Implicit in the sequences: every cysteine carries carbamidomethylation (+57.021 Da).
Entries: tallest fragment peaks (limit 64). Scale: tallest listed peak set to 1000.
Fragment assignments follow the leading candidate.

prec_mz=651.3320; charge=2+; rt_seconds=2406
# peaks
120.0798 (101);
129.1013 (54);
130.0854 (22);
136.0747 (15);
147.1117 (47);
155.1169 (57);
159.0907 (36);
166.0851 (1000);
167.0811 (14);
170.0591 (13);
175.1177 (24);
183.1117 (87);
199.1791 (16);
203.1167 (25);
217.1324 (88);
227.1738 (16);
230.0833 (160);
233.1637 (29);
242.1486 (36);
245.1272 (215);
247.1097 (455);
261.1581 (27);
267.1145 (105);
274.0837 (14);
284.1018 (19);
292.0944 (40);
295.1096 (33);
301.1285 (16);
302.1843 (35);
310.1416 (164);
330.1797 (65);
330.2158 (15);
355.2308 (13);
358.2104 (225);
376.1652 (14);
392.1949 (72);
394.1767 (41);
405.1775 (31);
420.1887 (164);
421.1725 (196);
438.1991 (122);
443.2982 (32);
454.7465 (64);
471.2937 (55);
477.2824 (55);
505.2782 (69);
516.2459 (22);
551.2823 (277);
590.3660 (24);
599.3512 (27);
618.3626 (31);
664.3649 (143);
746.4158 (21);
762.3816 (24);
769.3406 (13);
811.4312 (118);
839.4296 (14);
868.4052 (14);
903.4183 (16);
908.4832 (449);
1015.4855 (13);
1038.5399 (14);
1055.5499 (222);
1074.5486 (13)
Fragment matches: y1 +K at 147.1117, y2 +M[Dioxidation] at 310.1416, y3 +Q at 438.1991, y4 +I at 551.2823, y5 +I at 664.3649, y6 +F at 811.4312, y7 +P at 908.4832, y7(2+) at 454.7465, y8 +F at 1055.5499, b2 +VM[Oxidation] at 247.1097, b3 +F at 394.1767, y1-18 at 129.1013, y1-17 at 130.0854, y3-18 at 420.1887, y3-17 at 421.1725, b2-64 at 183.1117, b3-64 at 330.1797, b3-18 at 376.1652, internal-II-28 at 199.1791, internal-FP-28 at 217.1324, internal-II at 227.1738, internal-FI-28 at 233.1637, internal-IQ at 242.1486, internal-FP at 245.1272, internal-FI at 261.1581, internal-M[Oxidation]F-28 at 267.1145, internal-QM[Dioxidation] at 292.0944, internal-M[Oxidation]F at 295.1096, internal-IIQ at 355.2308, internal-PFI at 358.2104, internal-FPF at 392.1949, internal-IQM[Dioxidation] at 405.1775, internal-PFII at 471.2937, internal-FPFI at 505.2782, internal-PFIIQ at 599.3512, internal-PFIIQM[Dioxidation] at 762.3816, immonium F at 120.0798
Call: VM[Oxidation]FPFIIQM[Dioxidation]K
Posterior probability: 0.90
Competing matches: none found
Elemental formula: C61H96N12O15S2
Calculated mass: 1300.6560 Da
Intensity explained: 69%
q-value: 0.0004
Residues whose order the peaks leave open: V1-M2

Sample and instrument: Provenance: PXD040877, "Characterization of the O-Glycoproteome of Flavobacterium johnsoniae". The sample material stems from Flavobacterium johnsoniae UW101. The sample: strain: UW101; material: soluble fraction; extract: SDS-PAGE gel bands, trypsin digest. Digestion protease: trypsin. Acquisition instrument: Orbitrap Fusion Lumos.